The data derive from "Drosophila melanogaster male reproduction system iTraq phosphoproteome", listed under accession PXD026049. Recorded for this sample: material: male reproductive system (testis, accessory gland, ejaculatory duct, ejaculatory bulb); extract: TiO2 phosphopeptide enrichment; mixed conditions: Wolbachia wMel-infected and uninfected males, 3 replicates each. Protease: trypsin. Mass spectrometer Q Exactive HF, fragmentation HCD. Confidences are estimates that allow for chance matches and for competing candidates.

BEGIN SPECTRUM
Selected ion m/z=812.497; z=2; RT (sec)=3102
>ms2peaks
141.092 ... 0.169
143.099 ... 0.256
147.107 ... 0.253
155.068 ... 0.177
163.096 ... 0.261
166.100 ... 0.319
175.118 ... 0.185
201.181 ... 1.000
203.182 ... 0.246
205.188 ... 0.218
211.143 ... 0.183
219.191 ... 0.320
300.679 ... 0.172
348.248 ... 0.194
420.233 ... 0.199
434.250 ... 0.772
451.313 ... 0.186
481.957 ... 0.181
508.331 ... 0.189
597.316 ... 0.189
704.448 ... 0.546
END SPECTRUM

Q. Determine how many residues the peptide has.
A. It contains 9 residues.

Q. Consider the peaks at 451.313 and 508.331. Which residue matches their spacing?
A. The peaks are 57.018 apart, matching glycine (G) with residue mass 57.021.

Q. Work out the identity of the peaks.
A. y1 +K[iTRAQ8plex] (451.313); y2 +G (508.331); y4 +PV (704.448); b1 +[iTRAQ8plex]-E (434.250); b2 +Y (597.316)

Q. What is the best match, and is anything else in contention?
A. {"[iTRAQ8plex]-EYPLIPVGK[iTRAQ8plex]": 0.99}

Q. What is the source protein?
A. Catalase (Cat, P17336), residues 305 to 313.

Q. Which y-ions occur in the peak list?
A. y1, y2 and y4.

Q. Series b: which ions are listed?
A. b1 and b2.